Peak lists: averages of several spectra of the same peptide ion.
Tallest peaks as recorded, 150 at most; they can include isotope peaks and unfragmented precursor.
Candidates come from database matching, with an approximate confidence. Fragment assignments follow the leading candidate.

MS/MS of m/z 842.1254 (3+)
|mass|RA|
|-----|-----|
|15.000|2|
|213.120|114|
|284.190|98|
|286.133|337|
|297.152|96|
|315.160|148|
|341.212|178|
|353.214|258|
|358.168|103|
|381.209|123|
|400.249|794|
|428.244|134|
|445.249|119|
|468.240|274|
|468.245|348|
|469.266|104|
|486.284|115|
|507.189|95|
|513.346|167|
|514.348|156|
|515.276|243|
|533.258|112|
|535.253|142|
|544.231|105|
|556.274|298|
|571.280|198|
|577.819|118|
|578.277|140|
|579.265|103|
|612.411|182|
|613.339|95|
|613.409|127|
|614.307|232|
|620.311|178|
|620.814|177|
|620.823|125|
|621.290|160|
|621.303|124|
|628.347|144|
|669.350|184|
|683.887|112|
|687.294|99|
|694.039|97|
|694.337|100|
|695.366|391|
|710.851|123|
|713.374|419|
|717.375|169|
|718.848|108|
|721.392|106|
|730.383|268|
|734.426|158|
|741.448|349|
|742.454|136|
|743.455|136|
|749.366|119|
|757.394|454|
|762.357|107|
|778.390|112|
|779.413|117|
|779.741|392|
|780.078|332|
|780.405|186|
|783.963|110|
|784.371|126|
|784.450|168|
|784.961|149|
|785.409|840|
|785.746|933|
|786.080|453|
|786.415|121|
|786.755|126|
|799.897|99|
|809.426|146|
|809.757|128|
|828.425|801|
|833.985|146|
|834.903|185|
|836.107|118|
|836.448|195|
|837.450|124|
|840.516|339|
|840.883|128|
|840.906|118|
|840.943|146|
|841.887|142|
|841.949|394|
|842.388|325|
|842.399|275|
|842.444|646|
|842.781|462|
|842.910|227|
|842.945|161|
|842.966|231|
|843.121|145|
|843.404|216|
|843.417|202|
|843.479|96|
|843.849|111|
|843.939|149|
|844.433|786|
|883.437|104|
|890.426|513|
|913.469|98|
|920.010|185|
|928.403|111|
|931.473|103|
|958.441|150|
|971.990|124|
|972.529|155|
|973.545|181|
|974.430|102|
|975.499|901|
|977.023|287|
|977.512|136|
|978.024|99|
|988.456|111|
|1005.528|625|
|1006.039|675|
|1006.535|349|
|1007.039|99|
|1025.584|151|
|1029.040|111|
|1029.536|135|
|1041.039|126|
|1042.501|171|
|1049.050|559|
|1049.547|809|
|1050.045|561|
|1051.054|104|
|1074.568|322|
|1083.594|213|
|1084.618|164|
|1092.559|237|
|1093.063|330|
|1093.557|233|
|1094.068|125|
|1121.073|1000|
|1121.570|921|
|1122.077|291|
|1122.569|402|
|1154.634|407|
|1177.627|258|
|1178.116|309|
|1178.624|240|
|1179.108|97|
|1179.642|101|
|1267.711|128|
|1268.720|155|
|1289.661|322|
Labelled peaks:
513.346,y4
612.411,y5 +V
741.448,y6 +E
840.516,y7 +V
1083.594,y9 +NE
1154.634,y10 +A
577.819,y10++
1267.711,y11 +L
683.887,y12++ +V
734.426,y13++ +T
783.963,y14++ +V
977.023,y18++
1005.528,y19++ +G
1049.050,y20++ +S
1092.559,y21++ +S
1121.073,y22++ +G
1177.627,y23++ +L
785.409,y23+++
284.190,b3 +VAL
341.212,b4 +G
428.244,b5 +S
515.276,b6 +S
958.441,b11
400.249,a5
836.107,precursor-H2O+++
613.409,y5 M+1
742.454,y6 M+1
785.746,y23+++ M+1
786.080,y23+++ M+2
786.415,y23+++ M+3
836.448,precursor-H2O+++ M+1
977.512,y18++ M+1
978.024,y18++ M+2
1006.039,y19++ M+1
1006.535,y19++ M+2
1007.039,y19++ M+3
1049.547,y20++ M+1
1050.045,y20++ M+2
1093.063,y21++ M+1
1093.557,y21++ M+2
1094.068,y21++ M+3
1121.570,y22++ M+1
1122.077,y22++ M+2
1122.569,y22++ M+3
1178.116,y23++ M+1
1178.624,y23++ M+2
1179.108,y23++ M+3
1268.720,y11 M+1
Candidate sequences:
- VALGSSGN[+0.9840]GDVVTVLANEVEVIRPK 99%
Mods: deamidation on N8 | Formula: C109H186N30O38 | Matched intensity: 43%

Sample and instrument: Organism of origin: Zea mays. The data were collected using CID fragmentation.